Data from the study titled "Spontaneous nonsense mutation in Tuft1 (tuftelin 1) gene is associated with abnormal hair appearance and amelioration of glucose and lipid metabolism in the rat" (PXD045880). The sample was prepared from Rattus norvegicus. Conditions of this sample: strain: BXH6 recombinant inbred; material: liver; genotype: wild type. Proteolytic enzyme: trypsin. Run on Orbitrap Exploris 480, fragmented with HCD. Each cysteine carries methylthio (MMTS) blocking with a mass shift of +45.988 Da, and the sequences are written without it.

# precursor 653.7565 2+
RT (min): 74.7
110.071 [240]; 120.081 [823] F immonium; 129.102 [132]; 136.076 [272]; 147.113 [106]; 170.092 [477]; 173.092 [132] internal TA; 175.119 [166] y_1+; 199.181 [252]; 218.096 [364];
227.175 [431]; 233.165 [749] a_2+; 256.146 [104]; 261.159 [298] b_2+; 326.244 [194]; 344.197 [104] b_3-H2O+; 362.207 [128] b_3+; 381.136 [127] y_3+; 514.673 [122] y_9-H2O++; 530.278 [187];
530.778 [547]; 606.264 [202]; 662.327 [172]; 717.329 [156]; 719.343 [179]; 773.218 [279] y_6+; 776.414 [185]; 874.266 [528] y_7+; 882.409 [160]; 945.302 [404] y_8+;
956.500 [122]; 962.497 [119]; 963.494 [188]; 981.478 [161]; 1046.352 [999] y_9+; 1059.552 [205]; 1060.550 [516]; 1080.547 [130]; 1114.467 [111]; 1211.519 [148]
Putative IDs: {"FLTATCQDCGR": "high"}
Mods: only the fixed ones; Elemental formula: C51H83N15O17S4; Theoretical neutral mass: 1305.4974 Da; Precursor error: +0.8 ppm; Share of listed intensity explained: 45%; Protein match: Serine protease hepsin (Hpn, Q05511); Species: Rattus norvegicus; Precursor neutral mass: 1305.498 Da; Order not fixed by the main ion series: F1-L2, C6-D8, C9-G10